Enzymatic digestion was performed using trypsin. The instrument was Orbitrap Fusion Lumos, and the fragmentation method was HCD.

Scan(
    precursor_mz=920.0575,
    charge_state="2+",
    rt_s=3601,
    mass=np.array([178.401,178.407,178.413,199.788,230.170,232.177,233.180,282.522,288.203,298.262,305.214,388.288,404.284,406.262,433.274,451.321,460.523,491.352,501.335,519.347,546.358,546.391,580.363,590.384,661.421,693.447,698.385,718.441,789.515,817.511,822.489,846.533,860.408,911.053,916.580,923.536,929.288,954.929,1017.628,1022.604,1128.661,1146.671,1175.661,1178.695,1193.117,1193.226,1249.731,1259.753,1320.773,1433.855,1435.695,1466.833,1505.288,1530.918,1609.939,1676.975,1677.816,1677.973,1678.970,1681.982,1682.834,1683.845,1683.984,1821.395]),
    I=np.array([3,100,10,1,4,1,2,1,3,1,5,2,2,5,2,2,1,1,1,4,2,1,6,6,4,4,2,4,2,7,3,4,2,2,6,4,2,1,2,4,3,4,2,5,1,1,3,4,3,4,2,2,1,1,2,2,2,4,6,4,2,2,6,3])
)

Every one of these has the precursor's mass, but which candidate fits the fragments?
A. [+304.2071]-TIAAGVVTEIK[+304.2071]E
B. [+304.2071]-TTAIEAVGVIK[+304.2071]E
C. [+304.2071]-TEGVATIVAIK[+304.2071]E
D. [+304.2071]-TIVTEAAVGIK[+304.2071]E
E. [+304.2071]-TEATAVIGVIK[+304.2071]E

Option A. The number of matched b and y ions is 20 for A, 7 for B, 7 for C, 9 for D and 7 for E.

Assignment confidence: 99%
Labelled peaks: y2 at 580.363, y3 at 693.447, y4 at 822.489, y5 at 923.536, y6 at 1022.604, y8 at 1178.695, y9 at 1249.731, y10 at 1320.773, y11 at 1433.855, b1 at 406.262, b2 at 519.347, b3 at 590.384, b4 at 661.421, b5 at 718.441, b6 at 817.511, b7 at 916.580, b8 at 1017.628, b9 at 1146.671, b10 at 1259.753, b11++ at 846.533, b2-H2O at 501.335, b9-H2O at 1128.661, a2 at 491.352, a6 at 789.515, precursor-H2O++ at 911.053, cleaved tag at 305.214